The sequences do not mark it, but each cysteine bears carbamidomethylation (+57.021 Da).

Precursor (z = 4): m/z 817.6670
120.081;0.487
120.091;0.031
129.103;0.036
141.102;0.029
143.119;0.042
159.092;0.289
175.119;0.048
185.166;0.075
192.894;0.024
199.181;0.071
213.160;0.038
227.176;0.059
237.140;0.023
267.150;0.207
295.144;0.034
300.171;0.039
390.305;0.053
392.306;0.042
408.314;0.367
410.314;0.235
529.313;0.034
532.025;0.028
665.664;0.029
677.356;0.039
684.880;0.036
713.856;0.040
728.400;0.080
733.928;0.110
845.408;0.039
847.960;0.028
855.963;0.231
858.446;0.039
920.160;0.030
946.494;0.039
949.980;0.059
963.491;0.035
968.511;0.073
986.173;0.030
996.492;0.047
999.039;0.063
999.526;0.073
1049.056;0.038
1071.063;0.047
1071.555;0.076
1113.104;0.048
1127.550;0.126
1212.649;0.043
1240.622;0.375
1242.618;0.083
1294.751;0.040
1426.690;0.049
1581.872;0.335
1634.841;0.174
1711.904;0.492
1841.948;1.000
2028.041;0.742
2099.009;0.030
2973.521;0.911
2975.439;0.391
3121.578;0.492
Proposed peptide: FFSMVRDLMLWMEDVIRQIEAQEKPR
Probability correct: 90%
Next best: -
Calculated mass: 3266.6403 Da; Mass error: -0.4 ppm; Intensity explained: 60%; Backbone bonds with an ion: 11 of 25; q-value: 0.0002; From protein: Spectrin beta chain, non-erythrocytic 1 (SPTBN1, Q01082); Position in protein: 1916-1941; Organism: Homo sapiens; Order not fixed by the main ion series: S3-L8, V15-E20, A21-Q22, E23-P25
Fragment annotation: y1 175.119 | y4 529.313 | y6 728.400 | y12^2 733.928 | y13 1581.872 | y14^2 855.963 | y15 1841.948 | y16 2028.041 | y17^2 1071.063 | y24 2973.521 | b2 295.144 | b8 996.492 | b9 1127.550 | b10 1240.622 | b11 1426.690 | b11^2 713.856 | a2 267.150 | int(VI-28) 185.166 | int(VI) 213.160 | int(LW) 300.171 | immonium F 120.081 | immonium W 159.092

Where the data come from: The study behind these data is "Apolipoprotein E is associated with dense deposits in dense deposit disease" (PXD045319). Source species: Homo sapiens. FFPE kidney sections; glomeruli laser-microdissected, heat-extracted in Tris/zwittergent, reduced (TCEP), alkylated, trypsin/LysC digested; nanoLC C18 80-min gradient, DDA on Orbitrap Exploris 480 or Q Exactive HF. Conditions of this sample: material: laser-microdissected glomeruli (FFPE kidney biopsy). Peptides were generated by digestion with trypsin.